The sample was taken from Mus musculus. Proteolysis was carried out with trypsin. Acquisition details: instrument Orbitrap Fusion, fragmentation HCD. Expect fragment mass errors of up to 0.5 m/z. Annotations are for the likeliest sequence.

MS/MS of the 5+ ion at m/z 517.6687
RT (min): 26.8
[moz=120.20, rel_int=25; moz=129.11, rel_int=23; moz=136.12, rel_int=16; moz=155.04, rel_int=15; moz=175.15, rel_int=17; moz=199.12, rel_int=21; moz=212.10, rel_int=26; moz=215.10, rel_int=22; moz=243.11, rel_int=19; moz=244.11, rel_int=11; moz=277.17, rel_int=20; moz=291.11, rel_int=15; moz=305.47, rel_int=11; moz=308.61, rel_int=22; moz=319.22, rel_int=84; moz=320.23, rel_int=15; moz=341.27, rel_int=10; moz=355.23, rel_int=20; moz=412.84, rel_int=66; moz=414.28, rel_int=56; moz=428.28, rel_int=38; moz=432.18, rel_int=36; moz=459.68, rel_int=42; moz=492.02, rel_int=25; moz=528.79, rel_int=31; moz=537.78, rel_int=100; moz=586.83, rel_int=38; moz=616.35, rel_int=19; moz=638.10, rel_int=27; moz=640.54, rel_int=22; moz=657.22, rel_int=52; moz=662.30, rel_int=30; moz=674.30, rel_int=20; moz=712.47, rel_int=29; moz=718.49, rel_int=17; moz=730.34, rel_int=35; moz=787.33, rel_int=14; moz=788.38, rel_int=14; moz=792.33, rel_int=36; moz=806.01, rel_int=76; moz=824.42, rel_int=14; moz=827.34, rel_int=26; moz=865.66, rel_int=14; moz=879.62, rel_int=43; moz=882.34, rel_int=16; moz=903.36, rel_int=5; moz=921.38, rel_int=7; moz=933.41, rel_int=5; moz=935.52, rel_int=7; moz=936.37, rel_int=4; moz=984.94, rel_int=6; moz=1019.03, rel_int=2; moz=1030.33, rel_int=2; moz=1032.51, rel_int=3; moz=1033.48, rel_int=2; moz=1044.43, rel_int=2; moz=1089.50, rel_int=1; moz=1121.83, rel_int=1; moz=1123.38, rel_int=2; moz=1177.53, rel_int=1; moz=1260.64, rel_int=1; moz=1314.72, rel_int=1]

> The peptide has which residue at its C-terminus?
Residue: arginine (R).

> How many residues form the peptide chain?
Its length is 25 residues.

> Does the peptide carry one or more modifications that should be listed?
No.

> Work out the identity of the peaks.
y1 at 175.15, y3 at 319.22, y4 at 432.18, y6 at 616.35, y6(2+) at 308.61, y8 at 730.34, y9 at 827.34, y9(2+) at 414.28, b5(2+) at 291.11, b7(2+) at 355.23, b8(2+) at 412.84, b12(2+) at 640.54, b13(3+) at 459.68, b14(3+) at 492.02, b15(2+) at 806.01, b15(3+) at 537.78, b16(2+) at 879.62, b16(3+) at 586.83, b19(2+) at 984.94, b19(3+) at 657.22, b21(3+) at 718.49, b6 or b18(3+) at 638.10, y16(2+) or b8 at 824.42, immonium F at 120.20

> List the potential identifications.
ARTDHGADIVSRPPHFPGGPSLGSR (prob. 0.99)

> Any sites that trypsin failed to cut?
The peptide has 1, after R2.